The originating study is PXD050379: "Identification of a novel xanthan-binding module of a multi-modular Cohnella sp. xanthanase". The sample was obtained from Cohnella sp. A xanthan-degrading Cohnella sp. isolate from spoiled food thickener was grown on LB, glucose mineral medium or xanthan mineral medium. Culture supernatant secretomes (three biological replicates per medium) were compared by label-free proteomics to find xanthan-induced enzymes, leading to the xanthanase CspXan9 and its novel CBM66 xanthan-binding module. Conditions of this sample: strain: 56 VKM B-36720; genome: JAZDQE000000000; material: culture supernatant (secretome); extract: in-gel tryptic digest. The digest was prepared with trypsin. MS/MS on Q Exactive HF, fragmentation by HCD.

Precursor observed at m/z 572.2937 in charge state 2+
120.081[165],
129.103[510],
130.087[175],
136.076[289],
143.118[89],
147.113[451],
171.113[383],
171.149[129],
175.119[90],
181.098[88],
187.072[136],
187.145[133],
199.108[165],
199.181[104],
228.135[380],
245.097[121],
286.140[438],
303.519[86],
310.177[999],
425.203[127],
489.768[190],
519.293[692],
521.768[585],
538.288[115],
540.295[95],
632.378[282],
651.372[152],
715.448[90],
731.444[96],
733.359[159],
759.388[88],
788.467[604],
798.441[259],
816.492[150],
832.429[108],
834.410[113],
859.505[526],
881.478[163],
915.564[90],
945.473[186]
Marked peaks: 310.177 (y2), 521.768 (y8++), 129.103 (y1-H2O), 147.113 (y1), 171.113 (a2), 136.076 (Y immonium), 798.441 (y6), 489.768 (y8-CH4SO++), 945.473 (y7), 130.087 (y1-NH3), 120.081 (F immonium), 199.108 (b2), 881.478 (y7-CH4SO), 733.359 (PM[Oxidation]FLLD internal), 651.372 (y5), 425.203 (y3), 245.097 (PM[Oxidation] internal), 538.288 (y4), 834.410 (b7), 540.295 (precursor-CH4SO++), 181.098 (b2-H2O)
Call: TPM[Oxidation]FLLDYK
Assignment confidence: 99%
Other candidates: none found
Modifications: oxidation on M3; Precursor error: +4.1 ppm; Bond coverage: 8 of 8; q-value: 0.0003; Source protein: ABC transporter substrate-binding protein (KB449_19570, A0ABT6TMN1); Position in protein: 265-273